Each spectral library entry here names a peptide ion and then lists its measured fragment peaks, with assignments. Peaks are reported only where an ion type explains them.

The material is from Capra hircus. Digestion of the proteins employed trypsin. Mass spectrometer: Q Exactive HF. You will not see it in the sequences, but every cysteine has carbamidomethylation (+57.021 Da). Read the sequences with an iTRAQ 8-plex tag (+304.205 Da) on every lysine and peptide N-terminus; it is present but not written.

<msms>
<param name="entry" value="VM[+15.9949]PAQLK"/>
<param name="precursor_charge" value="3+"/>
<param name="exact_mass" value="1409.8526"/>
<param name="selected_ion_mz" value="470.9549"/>
<masses>101.071 297.155 305.209 376.283 404.277 451.315 487.314 551.313 564.400 655.405 674.450 675.433 691.408 692.460 719.407 763.491</masses>
<heights>12 9 17 7 100 35 17 59 14 3 3 8 2 4 4 2</heights>
<ion>"Imm-Q" "int PAQ" "tag ion" "a1" "b1" "y1" "b2-CH4SO" "b2" "y2" "b4-CH4SO" "y3-H2O" "y3-NH3" "a4" "y3" "b4" "y4"</ion>
</msms>
How sure: 99%

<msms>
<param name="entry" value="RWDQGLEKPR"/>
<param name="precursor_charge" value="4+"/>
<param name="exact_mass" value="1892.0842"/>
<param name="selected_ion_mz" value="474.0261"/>
<masses>101.071 102.055 112.087 158.093 159.090 175.119 231.160 255.145 272.173 305.211 352.738 381.712 502.313 530.793 557.832 566.341 595.314 623.858 745.386 762.411</masses>
<heights>32 56 31 20 65 64 29 36 35 37 20 100 17 24 23 19 24 14 13 16</heights>
<ion>"Imm-Q" "Imm-E" "Imm-R-NH3" "y1-NH3" "Imm-W" "y1" "b1 2+" "y2-NH3" "y2" "tag ion" "y3 2+" "b3 2+" "y6 2+" "b6 2+" "y7-NH3 2+" "y7 2+" "b7 2+" "y8 2+" "b3-NH3" "b3"</ion>
</msms>
How sure: 99%

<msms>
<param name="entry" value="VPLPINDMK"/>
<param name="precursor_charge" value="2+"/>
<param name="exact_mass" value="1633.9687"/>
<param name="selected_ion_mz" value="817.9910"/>
<masses>305.209 308.198 376.282 404.277 440.215 451.315 501.333 571.254 582.353 614.416 697.383 794.393 811.421 924.519 1021.567 1134.634 1231.698</masses>
<heights>33 3 27 100 17 20 3 4 22 6 8 2 14 4 26 3 19</heights>
<ion>"tag ion" "int PLP" "a1" "b1" "int PIND" "y1" "b2" "int PINDM" "y2" "b3" "y3" "y4-NH3" "y4" "y5" "y6" "y7" "y8"</ion>
</msms>
How sure: 99%

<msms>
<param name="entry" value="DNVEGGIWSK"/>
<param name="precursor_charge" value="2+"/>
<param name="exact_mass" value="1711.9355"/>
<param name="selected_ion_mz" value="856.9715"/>
<masses>159.092 305.210 420.237 451.315 534.275 538.345 605.351 633.349 724.428 762.394 876.434 961.520 989.525</masses>
<heights>42 26 100 54 82 28 42 44 23 42 88 43 42</heights>
<ion>"Imm-W" "tag ion" "b1" "y1" "b2" "y2" "a3" "b3" "y3" "b4" "b6" "a7" "b7"</ion>
</msms>
How sure: 99%